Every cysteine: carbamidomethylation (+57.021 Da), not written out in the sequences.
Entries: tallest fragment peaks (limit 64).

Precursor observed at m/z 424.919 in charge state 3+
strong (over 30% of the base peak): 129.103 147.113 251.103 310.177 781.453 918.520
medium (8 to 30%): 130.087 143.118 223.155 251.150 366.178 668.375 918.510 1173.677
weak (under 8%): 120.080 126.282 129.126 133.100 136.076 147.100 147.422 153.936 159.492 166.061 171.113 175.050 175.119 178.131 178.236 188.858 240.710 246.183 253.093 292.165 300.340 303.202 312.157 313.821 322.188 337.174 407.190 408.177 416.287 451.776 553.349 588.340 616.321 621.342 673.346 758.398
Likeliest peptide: VAALHLDHLGVK 99%
Calculated mass: 1271.7350 Da
Matched intensity: 55%
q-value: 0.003
Observed mass: 1271.735 Da
Annotated peaks: y1-H2O at 129.10, y1-NH3 at 130.09, a2 at 143.12, y1 at 147.11, b2 at 171.11, internal LH-CO at 223.16, y2 at 246.18, internal LH at 251.15, internal DH at 253.09, y3 at 303.20, internal ALH at 322.19, internal HLD at 366.18, y4 at 416.29, y5 at 553.35, y6 at 668.38, y7 at 781.45, y8 at 918.52, y11 at 1173.68

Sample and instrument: The study's record names Spodoptera frugiperda and Trichoplusia ni. Sample conditions: strain: High Five; material: cells; extract: tryptic peptides, high pH reversed-phase prefractionated; method: MaxQuant Andromeda peak list, HCD FTMS. Proteolysis: trypsin. These are deconvoluted peaks, so an ion of higher charge, the precursor included, can appear at its 1+ m/z.